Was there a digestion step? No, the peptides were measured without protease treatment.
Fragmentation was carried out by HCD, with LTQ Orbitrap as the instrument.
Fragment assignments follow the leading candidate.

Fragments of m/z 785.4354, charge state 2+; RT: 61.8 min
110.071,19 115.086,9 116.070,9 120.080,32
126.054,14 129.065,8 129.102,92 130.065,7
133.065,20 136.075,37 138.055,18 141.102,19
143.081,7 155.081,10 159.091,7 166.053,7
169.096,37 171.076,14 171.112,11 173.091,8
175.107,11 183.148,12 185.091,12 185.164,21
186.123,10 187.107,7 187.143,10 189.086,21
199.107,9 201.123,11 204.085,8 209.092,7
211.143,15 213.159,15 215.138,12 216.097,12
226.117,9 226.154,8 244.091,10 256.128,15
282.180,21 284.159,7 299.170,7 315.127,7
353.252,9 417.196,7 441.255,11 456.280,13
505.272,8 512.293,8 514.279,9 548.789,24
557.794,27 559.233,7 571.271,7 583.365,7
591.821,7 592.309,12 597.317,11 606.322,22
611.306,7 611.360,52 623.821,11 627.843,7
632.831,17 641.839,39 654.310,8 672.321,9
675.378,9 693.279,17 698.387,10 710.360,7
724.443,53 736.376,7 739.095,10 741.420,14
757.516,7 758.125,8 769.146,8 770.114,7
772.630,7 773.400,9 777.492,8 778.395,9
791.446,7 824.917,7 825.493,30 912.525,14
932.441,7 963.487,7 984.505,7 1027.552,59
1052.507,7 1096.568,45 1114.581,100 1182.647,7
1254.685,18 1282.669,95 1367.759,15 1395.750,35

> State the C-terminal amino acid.
G = glycine.

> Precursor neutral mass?
A neutral mass of 1568.856 Da follows from (m/z − 1.00728) × 2.

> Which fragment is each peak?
{"1114.581": "b11", "1282.669": "b13", "1027.552": "b10", "724.443": "b7", "611.360": "b6", "1096.568": "b11-H2O", "641.839": "b13²⁺", "169.096": "internal PA", "1395.750": "b14", "825.493": "b8", "557.794": "b11²⁺", "548.789": "b11-H2O²⁺", "606.322": "b12²⁺", "189.086": "internal TS", "185.164": "internal VL-CO", "282.180": "internal PAL", "141.102": "internal PA-CO", "632.831": "b13-H2O²⁺", "213.159": "internal VL", "256.128": "internal SPA", "1367.759": "a14", "171.076": "internal TS-H2O", "912.525": "b9", "456.280": "y5", "185.091": "internal SP", "215.138": "internal LT", "175.107": "y2", "597.317": "b12-H2O²⁺", "171.112": "internal AV", "441.255": "b4", "698.387": "b14²⁺", "187.143": "internal LT-CO", "514.279": "b10²⁺", "512.293": "b5", "505.272": "b10-H2O²⁺", "583.365": "a6", "417.196": "internal LTSD", "299.170": "internal VQA"}

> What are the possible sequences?
* GRVQAVLTSDSPALVG, 99%

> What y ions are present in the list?
y2 and y5.